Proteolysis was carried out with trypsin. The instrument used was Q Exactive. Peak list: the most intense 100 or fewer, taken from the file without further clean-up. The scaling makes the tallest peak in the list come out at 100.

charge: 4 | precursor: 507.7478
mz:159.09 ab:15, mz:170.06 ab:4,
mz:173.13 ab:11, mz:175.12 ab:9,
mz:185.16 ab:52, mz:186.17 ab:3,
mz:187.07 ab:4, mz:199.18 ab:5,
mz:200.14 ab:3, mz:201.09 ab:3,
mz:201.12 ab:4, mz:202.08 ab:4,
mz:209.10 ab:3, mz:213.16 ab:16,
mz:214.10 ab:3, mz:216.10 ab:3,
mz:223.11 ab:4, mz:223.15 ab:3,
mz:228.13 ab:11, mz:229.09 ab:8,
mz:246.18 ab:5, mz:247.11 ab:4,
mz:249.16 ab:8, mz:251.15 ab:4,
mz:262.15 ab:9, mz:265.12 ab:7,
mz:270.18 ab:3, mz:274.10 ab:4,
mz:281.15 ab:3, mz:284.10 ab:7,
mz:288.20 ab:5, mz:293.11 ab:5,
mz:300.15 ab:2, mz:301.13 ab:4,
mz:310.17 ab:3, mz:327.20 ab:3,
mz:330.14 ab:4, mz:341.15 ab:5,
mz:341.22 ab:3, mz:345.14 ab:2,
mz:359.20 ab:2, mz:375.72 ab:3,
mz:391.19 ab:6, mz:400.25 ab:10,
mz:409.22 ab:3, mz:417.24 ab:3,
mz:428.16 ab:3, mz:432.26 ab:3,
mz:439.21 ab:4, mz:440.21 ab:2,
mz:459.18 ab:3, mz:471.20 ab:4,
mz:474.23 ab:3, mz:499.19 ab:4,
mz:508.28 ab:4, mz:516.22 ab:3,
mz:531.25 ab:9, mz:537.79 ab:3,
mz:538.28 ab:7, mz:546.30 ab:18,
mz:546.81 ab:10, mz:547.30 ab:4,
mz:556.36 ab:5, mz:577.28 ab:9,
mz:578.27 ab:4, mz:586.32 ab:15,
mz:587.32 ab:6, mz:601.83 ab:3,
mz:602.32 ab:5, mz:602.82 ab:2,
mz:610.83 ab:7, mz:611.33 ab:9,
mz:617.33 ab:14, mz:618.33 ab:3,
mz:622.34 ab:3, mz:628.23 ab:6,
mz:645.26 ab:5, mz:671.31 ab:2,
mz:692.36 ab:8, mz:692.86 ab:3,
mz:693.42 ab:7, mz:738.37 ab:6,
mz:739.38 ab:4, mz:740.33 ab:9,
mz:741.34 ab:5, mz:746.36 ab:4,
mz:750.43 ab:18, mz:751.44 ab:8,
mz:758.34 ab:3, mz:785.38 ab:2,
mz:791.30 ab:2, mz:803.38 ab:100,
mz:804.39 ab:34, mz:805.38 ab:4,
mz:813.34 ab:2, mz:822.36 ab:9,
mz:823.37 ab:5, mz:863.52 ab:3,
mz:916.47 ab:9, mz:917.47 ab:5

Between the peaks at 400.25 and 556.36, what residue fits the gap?
For a gap of 156.11, the match is arginine (R), with residue mass 156.10.

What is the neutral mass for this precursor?
The calculation (m/z − 1.00728) × 4 returns 2026.962 Da.

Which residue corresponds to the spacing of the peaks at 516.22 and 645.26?
Between the peaks lies a gap of 129.04, matching glutamate (E), for which the residue mass is 129.04.

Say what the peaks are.
246.18 → y2 +VK
400.25 → y4 +PG
556.36 → y5 +R
750.43 → y7 +GH
375.72 → y7++
863.52 → y8 +L
432.26 → y8++
546.30 → y11++ +GGN
610.83 → y12++ +E
692.36 → y13++ +Y
301.13 → b2 +WN
516.22 → b5 +SGA
645.26 → b6 +E
537.79 → y11-NH3++
601.83 → y12-H2O++
602.32 → y12-NH3++
284.10 → b2-NH3
428.16 → b4-NH3
499.19 → b5-NH3
628.23 → b6-NH3
791.30 → b7-NH3
216.10 → SGA internal
229.09 → GGN internal
330.14 → NSGA internal
345.14 → SGAE internal
159.09 → imm W
546.81 → y11++ isotope
602.82 → y12-NH3++ isotope
611.33 → y12++ isotope
692.86 → y13++ isotope
751.44 → y7 isotope

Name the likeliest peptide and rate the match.
WNSGAEYEGGNLGHRPGVK
Confidence: 99%
Close rivals: none

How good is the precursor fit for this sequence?
That is an error of +0.6 ppm, since the calculated m/z is 507.7475.

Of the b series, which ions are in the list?
b2, b5 and b6.

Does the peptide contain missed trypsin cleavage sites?
Zero missed sites.